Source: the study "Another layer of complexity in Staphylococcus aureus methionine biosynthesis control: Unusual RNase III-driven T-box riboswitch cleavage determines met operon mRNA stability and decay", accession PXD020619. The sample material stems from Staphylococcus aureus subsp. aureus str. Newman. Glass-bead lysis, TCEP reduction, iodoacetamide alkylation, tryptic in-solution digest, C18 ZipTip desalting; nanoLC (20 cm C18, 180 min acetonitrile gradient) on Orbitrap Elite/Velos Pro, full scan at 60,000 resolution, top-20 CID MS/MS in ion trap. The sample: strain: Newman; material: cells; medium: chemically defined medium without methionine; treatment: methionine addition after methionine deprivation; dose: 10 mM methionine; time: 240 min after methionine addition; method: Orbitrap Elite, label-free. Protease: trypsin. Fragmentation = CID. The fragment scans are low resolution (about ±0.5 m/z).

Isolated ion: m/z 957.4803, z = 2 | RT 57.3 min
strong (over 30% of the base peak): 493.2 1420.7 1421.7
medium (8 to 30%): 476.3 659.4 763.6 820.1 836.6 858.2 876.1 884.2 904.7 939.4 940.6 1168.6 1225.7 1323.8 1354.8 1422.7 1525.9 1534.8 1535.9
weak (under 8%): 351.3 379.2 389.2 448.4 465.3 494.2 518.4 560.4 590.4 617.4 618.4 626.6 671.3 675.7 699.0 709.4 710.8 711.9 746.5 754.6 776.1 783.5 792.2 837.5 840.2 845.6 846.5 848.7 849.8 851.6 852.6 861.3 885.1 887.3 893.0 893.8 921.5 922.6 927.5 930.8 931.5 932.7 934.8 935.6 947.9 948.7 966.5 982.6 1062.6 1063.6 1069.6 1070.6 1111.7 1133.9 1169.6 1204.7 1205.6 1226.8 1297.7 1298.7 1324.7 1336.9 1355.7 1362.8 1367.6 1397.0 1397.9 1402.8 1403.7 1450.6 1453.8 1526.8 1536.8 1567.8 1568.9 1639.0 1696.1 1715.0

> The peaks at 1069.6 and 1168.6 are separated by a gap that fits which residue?
The two peaks differ by 99.0; this matches valine (V), residue mass 99.1.

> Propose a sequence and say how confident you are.
1) AKFNVENEHVEVEIEK	very strong

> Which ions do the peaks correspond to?
518.4 y4+
560.4 b5+
617.4 y5+
618.4 y5+ isotope
746.5 y6+
763.6 b13++
820.1 b14++
845.6 y7+
846.5 y7+ isotope
858.2 y14++
982.6 y8+
1069.6 b9+
1070.6 b9+ isotope
1111.7 y9+
1168.6 b10+
1169.6 b10+ isotope
1225.7 y10+
1226.8 y10+ isotope
1297.7 b11+
1298.7 b11+ isotope
1354.8 y11+
1355.7 y11+ isotope
1397.0 b12+
1397.9 b12+ isotope
1453.8 y12+
1525.9 b13+
1526.8 b13+ isotope
1567.8 y13+
1568.9 y13+ isotope
1639.0 b14+
1715.0 y14+

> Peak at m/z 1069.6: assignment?
The annotation at m/z 1069.6 is b9+, which stands for the first 9 residues (AKFNVENEH), charge 1+.

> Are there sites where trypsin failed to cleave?
1; cleavage was missed after K2.

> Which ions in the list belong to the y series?
y4, y5, y6, y7, y8, y9, y10, y11, y12, y13 and y14.

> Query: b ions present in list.
b5, b9, b10, b11, b12, b13 and b14.